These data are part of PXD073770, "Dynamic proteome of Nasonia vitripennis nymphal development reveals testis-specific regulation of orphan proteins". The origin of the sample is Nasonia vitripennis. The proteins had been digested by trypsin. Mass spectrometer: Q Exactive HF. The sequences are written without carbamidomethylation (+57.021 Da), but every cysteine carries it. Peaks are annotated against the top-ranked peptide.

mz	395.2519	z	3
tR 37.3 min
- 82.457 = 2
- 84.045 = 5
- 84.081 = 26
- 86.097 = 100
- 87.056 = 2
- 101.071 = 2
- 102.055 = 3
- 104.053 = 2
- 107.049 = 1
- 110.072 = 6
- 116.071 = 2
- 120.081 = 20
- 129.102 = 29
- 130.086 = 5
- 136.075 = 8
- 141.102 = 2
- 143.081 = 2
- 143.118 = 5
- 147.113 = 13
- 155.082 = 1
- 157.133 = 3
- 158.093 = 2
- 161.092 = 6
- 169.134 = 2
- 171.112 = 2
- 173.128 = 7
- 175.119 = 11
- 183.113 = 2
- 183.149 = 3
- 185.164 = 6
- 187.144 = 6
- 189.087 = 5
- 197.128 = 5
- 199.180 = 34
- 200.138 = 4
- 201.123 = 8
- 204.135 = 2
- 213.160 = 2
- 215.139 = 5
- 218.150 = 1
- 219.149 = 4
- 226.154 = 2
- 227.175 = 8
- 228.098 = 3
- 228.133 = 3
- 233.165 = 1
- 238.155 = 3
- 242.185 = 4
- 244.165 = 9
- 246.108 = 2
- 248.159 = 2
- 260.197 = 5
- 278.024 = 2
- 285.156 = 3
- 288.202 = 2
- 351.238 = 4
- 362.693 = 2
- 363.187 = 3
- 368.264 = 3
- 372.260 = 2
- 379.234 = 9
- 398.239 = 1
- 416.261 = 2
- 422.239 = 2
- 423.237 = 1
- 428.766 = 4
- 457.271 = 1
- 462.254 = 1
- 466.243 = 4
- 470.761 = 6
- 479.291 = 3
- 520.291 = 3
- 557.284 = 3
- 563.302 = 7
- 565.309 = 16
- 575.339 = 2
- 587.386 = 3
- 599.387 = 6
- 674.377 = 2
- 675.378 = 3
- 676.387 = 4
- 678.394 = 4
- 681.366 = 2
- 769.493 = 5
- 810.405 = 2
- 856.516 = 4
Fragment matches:
147.113 → y1
244.165 → y2
372.260 → y3
599.387 → y5
769.493 → y7
428.766 → y8^2
479.291 → y9^2
227.175 → b2
129.102 → y1-H2O
130.086 → y1-NH3
226.154 → y2-H2O
199.180 → a2
228.098 → internal-TSG-H2O
246.108 → internal-TSG
285.156 → internal-GIN
398.239 → internal-GINL
84.081 → K-NH3 immonium
86.097 → L/I immonium
87.056 → N immonium
Top hit: IITSGINLKPK
Reliability: 0.99
Alternatives: none found
Molecular formula: C54H98N14O15 | Error: +0.2 ppm | Share of listed intensity explained: 50% | Cleavages seen: 7 of 10 | Neutral mass: 1182.734 Da | Order not fixed by the main ion series: G5-I6, N7-L8